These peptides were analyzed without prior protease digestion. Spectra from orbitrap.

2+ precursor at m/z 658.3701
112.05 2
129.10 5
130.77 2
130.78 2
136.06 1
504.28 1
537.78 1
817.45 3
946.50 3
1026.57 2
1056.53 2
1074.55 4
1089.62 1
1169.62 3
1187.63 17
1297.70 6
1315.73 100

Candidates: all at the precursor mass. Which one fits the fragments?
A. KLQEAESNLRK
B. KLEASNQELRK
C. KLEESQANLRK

A, peptide KLQEAESNLRK. Series b and y, matched ions: 6 for A, 4 for B and 4 for C.

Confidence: almost certain, 99%
Ion assignments: 817.45 (y7), 946.50 (y8), 1074.55 (y9), 537.78 (y9++), 1187.63 (y10), 1169.62 (b10), 129.10 (y1-H2O), 1315.73 (precursor)